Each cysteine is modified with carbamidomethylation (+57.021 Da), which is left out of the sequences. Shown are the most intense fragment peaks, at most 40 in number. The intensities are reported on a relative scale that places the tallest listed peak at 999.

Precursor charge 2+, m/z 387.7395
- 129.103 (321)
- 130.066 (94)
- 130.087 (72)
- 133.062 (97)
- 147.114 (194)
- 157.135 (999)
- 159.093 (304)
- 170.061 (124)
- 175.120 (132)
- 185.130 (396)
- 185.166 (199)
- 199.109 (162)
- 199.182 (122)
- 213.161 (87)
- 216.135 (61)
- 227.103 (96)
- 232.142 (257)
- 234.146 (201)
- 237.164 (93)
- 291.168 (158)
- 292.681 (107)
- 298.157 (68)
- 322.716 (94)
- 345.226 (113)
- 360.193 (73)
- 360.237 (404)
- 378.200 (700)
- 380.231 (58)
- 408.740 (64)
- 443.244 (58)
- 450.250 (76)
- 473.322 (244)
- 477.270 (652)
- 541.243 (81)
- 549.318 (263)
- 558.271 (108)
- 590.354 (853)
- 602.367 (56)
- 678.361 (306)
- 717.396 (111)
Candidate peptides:
#1 ALIVSGSK (0.99)
Mods: none; Precursor error: -0.3 ppm; Matched intensity: 57%; Cleavages seen: 6 of 7; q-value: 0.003; Protein match: Pre-mRNA 3' end processing protein WDR33-like isoform X1 (LOC113492866, A0A7E5VDM2); Species: Trichoplusia ni; Measured neutral mass: 773.464 Da; Order not fixed by the main ion series: A1-L2
What each peak is:
147.114 → y1
234.146 → y2
291.168 → y3
378.200 → y4
477.270 → y5
590.354 → y6
185.130 → b2
129.103 → y1-H2O
130.087 → y1-NH3
216.135 → y2-H2O
360.193 → y4-H2O
157.135 → a2
185.166 → int. IV-CO
213.161 → int. IV

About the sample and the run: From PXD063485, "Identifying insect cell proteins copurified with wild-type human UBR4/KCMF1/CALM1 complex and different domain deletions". Source species: Trichoplusia ni. Recorded for this sample: strain: High Five cells; material: purified recombinant human UBR4/KCMF1/CALM1 complex with copurified insect proteins; extract: HisTrap affinity and size-exclusion purification. The digest was prepared with trypsin. Fragment spectra were generated by HCD and measured on Orbitrap Exploris 480.